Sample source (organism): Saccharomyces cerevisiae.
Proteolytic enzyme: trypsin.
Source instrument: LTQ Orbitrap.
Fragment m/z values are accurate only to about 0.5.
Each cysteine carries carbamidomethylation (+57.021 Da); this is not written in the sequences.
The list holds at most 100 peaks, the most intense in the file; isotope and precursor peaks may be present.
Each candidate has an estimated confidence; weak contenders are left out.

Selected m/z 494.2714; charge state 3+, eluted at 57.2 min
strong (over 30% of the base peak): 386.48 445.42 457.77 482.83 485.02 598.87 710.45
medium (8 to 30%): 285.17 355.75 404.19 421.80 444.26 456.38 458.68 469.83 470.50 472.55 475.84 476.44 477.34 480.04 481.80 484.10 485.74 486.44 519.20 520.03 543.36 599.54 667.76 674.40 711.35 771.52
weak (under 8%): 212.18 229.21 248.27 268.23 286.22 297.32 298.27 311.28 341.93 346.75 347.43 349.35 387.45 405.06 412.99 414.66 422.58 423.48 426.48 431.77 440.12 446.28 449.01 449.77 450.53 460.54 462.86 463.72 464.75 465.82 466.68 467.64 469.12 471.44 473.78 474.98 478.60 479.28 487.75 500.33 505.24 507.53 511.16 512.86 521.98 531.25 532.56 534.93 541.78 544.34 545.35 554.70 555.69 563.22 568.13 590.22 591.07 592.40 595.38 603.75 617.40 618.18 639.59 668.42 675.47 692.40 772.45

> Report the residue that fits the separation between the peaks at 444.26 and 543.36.
The gap comes to 99.10. The residue that fits is valine (V), residue mass 99.07.

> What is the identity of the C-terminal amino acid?
Lysine (K)

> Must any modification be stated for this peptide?
None to report.

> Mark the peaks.
248.27 [y2 +TK]; 444.26 [y4 +PV]; 543.36 [y5 +V]; 674.40 [y6 +M]; 771.52 [y7 +P]; 386.48 [y7^2]; 421.80 [y8^2 +A]; 486.44 [y9^2 +E]; 598.87 [y11^2 +KP]; 445.42 [y12^3 +H]; 285.17 [b2 +FH]; 710.45 [b6]; 355.75 [b6^2]; 404.19 [b7^2 +P]; 469.83 [b8^2 +M]; 519.20 [b9^2 +V]; 667.76 [b12^2 or y12^2]; 544.34 [y5 M+1]; 675.47 [y6 M+1]; 711.35 [b6 M+1]; 772.45 [y7 M+1]

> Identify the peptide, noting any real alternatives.
FHKPEAPMVPVTK (confident)

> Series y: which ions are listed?
y2, y4, y5, y6, y7, y8, y9, y11 and y12.